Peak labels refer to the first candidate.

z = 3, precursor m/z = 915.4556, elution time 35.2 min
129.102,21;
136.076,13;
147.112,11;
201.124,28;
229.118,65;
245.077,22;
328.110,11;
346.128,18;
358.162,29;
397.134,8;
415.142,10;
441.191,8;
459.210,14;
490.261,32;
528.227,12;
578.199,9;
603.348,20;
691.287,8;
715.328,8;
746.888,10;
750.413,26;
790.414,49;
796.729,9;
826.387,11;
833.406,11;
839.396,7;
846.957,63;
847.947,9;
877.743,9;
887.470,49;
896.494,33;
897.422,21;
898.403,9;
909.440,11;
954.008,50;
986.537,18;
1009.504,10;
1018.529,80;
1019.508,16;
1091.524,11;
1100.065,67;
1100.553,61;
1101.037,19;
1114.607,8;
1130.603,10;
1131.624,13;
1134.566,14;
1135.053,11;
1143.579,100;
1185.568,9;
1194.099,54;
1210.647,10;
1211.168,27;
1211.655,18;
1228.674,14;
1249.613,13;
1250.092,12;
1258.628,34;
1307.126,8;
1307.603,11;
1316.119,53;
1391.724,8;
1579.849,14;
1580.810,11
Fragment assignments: {"147.112": "y1 +K", "490.261": "y6", "603.348": "y7 +I", "750.413": "y8 +F", "887.470": "y9 +H", "986.537": "y10 +V", "1228.674": "y12 +NK", "1391.724": "y13 +Y", "746.888": "y14^2 +T", "1579.849": "y15 +S", "790.414": "y15^2", "846.957": "y16^2 +L", "896.494": "y17^2 +V", "954.008": "y18^2 +D", "1018.529": "y19^2 +E", "1100.065": "y20^2 +Y", "1143.579": "y21^2 +S", "1194.099": "y22^2 +T", "1258.628": "y23^2 +E", "1316.119": "y24^2 +D", "229.118": "b2 +ID", "358.162": "b3 +E", "459.210": "b4 +T", "129.102": "y1-18", "1210.647": "y12-18", "1211.655": "y12-17", "1009.504": "y19-18^2", "1091.524": "y20-17^2", "1134.566": "y21-18^2", "1135.053": "y21-17^2", "1185.568": "y22-17^2", "1249.613": "y23-18^2", "1250.092": "y23-17^2", "1307.126": "y24-18^2", "1307.603": "y24-17^2", "441.191": "b4-18", "528.227": "b5-18", "691.287": "b6-18", "201.124": "a2", "909.440": "parent-18^3", "245.077": "internal-DE", "346.128": "internal-DET", "136.076": "imm(Y)"}
Call: IDETSYEDVLSTYNKVHFIGSGAAK (very high)
Modifications: none | Formula: C122H186N30O42 | Precursor mass error: +4.0 ppm | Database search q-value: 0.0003 | Species: Cellulophaga lytica | Measured neutral mass: 2743.345 Da | Order not fixed by the main ion series: N14-K15, G20-A24

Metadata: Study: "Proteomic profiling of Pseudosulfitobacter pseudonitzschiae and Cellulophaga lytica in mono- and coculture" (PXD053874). The study's record names Cellulophaga lytica and Pseudosulfitobacter pseudonitzschiae. Recorded for this sample: material: cells from agar colonies; medium: RMAR agar (1.2% agar). The protein sample was treated with trypsin for digestion. Acquisition details: instrument Orbitrap Exploris 480, fragmentation HCD.